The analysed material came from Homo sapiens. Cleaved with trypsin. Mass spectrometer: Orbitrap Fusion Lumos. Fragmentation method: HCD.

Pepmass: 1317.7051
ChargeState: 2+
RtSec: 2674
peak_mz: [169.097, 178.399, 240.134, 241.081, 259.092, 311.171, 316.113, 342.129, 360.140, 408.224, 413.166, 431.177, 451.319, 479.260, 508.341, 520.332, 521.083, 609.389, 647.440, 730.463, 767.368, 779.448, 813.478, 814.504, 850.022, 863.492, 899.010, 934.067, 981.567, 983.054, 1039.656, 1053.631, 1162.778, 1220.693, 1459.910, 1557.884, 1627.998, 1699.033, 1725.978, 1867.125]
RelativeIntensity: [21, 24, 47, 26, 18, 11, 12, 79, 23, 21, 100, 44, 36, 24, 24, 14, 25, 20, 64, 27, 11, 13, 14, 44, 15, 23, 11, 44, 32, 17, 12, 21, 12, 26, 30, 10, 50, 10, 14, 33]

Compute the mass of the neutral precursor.
2633.396 Da, from (m/z − 1.00728) × 2.

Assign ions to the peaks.
* 413.166 = b4-H2O
* 342.129 = b3-H2O
* 647.440 = y3
* 1627.998 = y10-H3PO4
* 240.134 = internal-APA
* 934.067 = y13-H3PO4²⁺
* 814.504 = y10-H3PO4²⁺
* 431.177 = b4
* 451.319 = y1
* 1867.125 = y13-H3PO4
* 1459.910 = y8-H3PO4
* 241.081 = b2-H2O
* 479.260 = internal-PAAPAA
* 360.140 = b3
* 863.492 = y10²⁺
* 1053.631 = y16-H3PO4²⁺
* 169.097 = internal-AP
* 408.224 = internal-PAAPA
* 259.092 = b2
* 983.054 = y13²⁺
* 850.022 = y11-H3PO4²⁺
* 1725.978 = y10
* 1162.778 = y5-H3PO4
* 311.171 = internal-APAA
* 899.010 = y11²⁺
* 1699.033 = y11-H3PO4
* 1557.884 = y8

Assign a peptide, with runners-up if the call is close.
1) (ac)-SETAPAAPAAPAPAEK(tmtpro)T(ph)PVK(tmtpro) - 99%

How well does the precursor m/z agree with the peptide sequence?
The error is -0.2 ppm, given a calculated m/z of 1317.7054.

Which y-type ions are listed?
y1, y3, y8, y10, y11 and y13.